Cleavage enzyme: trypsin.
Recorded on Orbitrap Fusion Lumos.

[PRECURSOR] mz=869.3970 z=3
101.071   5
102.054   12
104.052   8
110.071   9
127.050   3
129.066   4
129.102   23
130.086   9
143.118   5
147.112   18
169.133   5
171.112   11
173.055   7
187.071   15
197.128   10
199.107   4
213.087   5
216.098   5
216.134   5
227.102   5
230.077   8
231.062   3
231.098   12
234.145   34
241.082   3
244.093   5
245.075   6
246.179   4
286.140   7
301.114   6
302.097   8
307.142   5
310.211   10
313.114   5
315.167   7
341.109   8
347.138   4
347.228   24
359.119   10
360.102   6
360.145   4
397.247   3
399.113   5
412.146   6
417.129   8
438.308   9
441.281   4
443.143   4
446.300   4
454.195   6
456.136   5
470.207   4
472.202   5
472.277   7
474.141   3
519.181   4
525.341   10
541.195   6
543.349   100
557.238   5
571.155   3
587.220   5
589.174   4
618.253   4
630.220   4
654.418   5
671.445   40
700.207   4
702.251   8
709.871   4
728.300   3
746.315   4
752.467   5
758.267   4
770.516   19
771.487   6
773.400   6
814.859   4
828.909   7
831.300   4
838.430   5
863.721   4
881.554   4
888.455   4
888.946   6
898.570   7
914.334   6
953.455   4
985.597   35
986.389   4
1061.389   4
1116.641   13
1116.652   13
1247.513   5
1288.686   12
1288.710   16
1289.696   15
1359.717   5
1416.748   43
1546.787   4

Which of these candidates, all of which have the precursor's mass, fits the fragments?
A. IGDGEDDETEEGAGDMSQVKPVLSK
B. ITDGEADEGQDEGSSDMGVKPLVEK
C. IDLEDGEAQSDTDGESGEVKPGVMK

It is A, IGDGEDDETEEGAGDMSQVKPVLSK.

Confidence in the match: near certain
Interpreted peaks: 147.112 is y1 | 234.145 is y2 | 347.228 is y3 | 446.300 is y4 | 543.349 is y5 | 671.445 is y6 | 770.516 is y7 | 898.570 is y8 | 985.597 is y9 | 1116.641 is y10 | 1288.686 is y12 | 1359.717 is y13 | 1416.748 is y14 | 773.400 is y15++ | 888.455 is y17++ | 171.112 is b2 | 286.140 is b3 | 472.202 is b5 | 702.251 is b7 | 831.300 is b8 | 1061.389 is b10 | 129.102 is y1-H2O | 130.086 is y1-NH3 | 216.134 is y2-H2O | 525.341 is y5-H2O | 654.418 is y6-NH3 | 881.554 is y8-NH3 | 441.281 is y8-NH3++ | 828.909 is y16-H2O++ | 454.195 is b5-H2O | 914.334 is b9-H2O | 143.118 is a2 | 863.721 is p-NH3+++ | 129.066 is internal-GA | 169.133 is internal-PV-CO | 173.055 is internal-GD | 187.071 is internal-GE | 197.128 is internal-PV | 213.087 is internal-ET-H2O | 216.098 is internal-SQ | 230.077 is internal-GDG | 231.062 is internal-DD | 231.098 is internal-ET | 244.093 is internal-AGD | 245.075 is internal-ED | 301.114 is internal-GAGD | 302.097 is internal-DGE | 310.211 is internal-PVL | 315.167 is internal-SQV | 347.138 is internal-MSQ | 359.119 is internal-GDGE | 360.102 is internal-EDD | 397.247 is internal-PVLS | 438.308 is internal-KPVL | 101.071 is Q immonium | 102.054 is E immonium | 104.052 is M immonium | 1289.696 is y12 M+1